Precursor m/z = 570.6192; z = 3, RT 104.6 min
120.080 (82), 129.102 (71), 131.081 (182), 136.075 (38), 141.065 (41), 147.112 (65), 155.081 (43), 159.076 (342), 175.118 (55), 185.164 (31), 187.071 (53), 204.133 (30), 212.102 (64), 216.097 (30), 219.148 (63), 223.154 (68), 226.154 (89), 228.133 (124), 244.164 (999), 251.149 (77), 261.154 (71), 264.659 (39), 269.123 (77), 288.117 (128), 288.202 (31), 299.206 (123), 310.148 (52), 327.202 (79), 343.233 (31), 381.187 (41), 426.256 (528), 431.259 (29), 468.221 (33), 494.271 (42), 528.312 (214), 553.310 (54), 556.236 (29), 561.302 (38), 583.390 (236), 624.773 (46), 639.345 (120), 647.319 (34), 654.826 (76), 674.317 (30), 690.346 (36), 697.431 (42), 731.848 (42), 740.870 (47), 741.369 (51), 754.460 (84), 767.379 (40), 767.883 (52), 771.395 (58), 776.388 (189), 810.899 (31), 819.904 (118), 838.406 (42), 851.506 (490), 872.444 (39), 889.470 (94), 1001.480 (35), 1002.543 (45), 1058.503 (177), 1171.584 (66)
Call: ASATAHIGETNT(+27.99)PGLGGK
Confidence: highly likely
Formula: C71H116N22O27
Monoisotopic mass: 1708.8380 Da
Bond coverage: 15 of 17
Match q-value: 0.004
Residues whose order the peaks leave open: N11-T12, G14-L15
Matched peaks:
y1: 147.112
y2: 204.133
y3: 261.154
y3++: 131.081
y5: 431.259
y6: 528.312
y6++: 264.659
y8: 771.395
y9: 872.444
y10: 1001.480
y11: 1058.503
y12: 1171.584
y13++: 654.826
y14++: 690.346
y15++: 740.870
y16++: 776.388
y17++: 819.904
b2: 159.076
b9: 838.406
y1-H2O: 129.102
y7-H2O: 639.345
y16-H2O++: 767.379
y17-H2O++: 810.899
b2-H2O: 141.065
b3-H2O: 212.102
internal GLG: 228.133
internal GET: 288.117
internal TAH: 310.148
internal ATAH: 381.187
y15++ isotope: 741.369
y16-H2O++ isotope: 767.883

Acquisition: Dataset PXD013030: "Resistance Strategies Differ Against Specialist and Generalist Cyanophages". Sample details: organism: Synechococcus; treatment: cyanophage infection. The protease used was trypsin. Instrument = Q Exactive; fragmentation = HCD.